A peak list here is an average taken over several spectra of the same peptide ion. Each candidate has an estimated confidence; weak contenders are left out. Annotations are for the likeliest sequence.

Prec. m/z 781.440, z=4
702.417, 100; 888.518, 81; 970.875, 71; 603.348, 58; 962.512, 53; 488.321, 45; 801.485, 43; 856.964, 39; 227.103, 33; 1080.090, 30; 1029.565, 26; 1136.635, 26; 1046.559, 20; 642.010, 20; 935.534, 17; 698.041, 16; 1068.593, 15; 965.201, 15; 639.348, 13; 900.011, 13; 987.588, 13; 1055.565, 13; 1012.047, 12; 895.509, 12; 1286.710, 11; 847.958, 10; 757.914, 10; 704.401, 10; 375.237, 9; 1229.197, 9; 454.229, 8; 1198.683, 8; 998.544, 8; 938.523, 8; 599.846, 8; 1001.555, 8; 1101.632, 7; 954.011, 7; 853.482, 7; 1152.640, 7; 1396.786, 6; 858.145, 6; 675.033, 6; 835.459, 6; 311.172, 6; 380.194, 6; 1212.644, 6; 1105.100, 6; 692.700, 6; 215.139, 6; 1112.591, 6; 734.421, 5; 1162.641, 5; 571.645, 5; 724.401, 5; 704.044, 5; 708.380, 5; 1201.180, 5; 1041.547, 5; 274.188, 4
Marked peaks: 274.188 is y2 +VR, 375.237 is y3 +T, 488.321 is y4 +L, 603.348 is y5 +D, 702.417 is y6 +V, 801.485 is y7 +V, 888.518 is y8 +S, 987.588 is y9 +V, 1101.632 is y10 +N, 1198.683 is y11 +P, 599.846 is y11++, 1396.786 is y13 +PT, 900.011 is y16++ +FRV, 935.534 is y17++ +A, 1029.565 is y19++ +GM, 1080.090 is y20++ +T, 1136.635 is y21++ +L, 1229.197 is y23++ +GK, 895.509 is y25+++ +LN, 938.523 is y26+++ +E, 970.875 is y27+++ +P, 1068.593 is b20++, 1152.640 is b22-H2O++, 215.139 is internal-LT, 227.103 is internal-PE, 311.172 is internal-PNV, 454.229 is internal-PELN, 639.348 is internal-PELNGK
Matches:
1. VLPELNGKLTGMAFRVPTPNVSVVDLTVR, 99%
Mods: none | Chemical formula: C140H236N38O40S | Theoretical neutral mass: 3121.7322 Da | Share of listed intensity explained: 66% | Bond coverage: 20 of 28 | Source protein: Glyceraldehyde-3-phosphate dehydrogenase A (gapA, P0A9B2) | Stretches of unproven order: V1-L2, L5-N6, G7-K8, G11-M12, F14-V16, P17-T18, V28-R29

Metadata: Origin (species): Escherichia coli. Fragment ions were generated by HCD.